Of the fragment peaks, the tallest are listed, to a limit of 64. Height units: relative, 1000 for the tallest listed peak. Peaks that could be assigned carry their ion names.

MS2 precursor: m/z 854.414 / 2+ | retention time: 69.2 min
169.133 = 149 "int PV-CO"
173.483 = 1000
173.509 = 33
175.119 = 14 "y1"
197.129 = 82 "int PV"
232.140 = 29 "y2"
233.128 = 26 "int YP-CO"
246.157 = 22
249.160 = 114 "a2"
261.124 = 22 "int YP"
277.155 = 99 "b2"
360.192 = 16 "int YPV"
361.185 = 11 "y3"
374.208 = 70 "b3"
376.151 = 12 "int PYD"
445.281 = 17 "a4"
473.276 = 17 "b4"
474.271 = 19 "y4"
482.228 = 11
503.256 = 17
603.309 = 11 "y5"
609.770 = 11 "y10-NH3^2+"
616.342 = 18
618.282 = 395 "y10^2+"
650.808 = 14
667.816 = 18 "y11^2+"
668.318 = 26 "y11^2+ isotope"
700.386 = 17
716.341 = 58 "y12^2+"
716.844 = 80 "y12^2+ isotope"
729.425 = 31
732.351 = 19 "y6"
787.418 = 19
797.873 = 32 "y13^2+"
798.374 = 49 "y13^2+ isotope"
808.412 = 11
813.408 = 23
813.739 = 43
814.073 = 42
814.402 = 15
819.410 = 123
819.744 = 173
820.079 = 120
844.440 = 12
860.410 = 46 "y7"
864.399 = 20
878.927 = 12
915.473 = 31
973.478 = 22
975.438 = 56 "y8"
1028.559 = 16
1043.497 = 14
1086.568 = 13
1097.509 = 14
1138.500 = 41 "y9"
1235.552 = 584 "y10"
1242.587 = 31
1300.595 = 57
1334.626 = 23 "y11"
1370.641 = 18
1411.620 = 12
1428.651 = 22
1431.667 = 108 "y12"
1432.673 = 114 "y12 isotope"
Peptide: IYPVPYDQEELEGR
ID confidence: 0.99
Runners-up: none close
Elemental formula: C77H114N18O26; Calculated mass: 1706.8152 Da; Bond coverage: 13 of 13; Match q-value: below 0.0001; Residues the ladder does not order: none

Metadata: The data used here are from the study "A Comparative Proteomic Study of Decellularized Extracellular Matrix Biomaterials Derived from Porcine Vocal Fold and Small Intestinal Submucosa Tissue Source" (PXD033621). Material from Sus scrofa was analysed. The study compares the proteomes of decellularized extracellular matrix (dECM) biomaterials from two porcine tissue sources. Native vocal fold tissue, vocal fold dECM, and a commercial small intestinal submucosa dECM were each analysed in six runs. Sample conditions: material: vocal fold; treatment: decellularized. Proteolysis was carried out with trypsin. Instrument = Orbitrap Fusion.